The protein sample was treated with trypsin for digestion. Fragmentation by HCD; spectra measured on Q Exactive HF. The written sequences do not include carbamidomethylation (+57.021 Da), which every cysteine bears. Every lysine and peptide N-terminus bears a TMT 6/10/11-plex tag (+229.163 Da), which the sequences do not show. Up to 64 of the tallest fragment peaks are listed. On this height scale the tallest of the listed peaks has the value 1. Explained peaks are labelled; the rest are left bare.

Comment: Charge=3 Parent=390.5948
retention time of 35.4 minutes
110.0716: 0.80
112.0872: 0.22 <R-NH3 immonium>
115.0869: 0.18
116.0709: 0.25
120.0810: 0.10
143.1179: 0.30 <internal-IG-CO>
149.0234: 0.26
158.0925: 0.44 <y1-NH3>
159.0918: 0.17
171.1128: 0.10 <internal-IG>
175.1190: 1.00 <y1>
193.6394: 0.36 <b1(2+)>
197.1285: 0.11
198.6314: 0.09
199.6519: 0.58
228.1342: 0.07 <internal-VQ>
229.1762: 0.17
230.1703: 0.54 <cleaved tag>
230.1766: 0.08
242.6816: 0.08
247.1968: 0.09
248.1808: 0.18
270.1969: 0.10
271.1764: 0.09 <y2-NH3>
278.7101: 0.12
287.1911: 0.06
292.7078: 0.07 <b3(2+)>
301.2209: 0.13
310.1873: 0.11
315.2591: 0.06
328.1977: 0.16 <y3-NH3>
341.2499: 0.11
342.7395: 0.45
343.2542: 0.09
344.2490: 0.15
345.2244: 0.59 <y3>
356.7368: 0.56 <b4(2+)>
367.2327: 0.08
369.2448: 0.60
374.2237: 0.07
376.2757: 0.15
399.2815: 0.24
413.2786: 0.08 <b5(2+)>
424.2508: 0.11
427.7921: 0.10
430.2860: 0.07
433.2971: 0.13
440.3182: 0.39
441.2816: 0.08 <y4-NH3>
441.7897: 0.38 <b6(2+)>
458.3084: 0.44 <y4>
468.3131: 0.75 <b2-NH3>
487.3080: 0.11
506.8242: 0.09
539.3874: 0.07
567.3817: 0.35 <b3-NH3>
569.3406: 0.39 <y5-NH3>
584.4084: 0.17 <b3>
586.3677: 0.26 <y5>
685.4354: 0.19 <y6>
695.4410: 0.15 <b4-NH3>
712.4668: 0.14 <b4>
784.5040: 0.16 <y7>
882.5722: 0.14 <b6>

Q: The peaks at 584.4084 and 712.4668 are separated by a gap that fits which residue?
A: Gap of 128.0584 observed, consistent with residue mass 128.0586 for glutamine (Q).

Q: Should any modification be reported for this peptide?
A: No modification to report.

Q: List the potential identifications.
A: RVVQIGIR
Match probability: 0.99
Could also be: none found

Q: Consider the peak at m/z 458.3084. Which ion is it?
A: Ion y4 is the peak at m/z 458.3084: the last 4 residues (IGIR), charge 1+.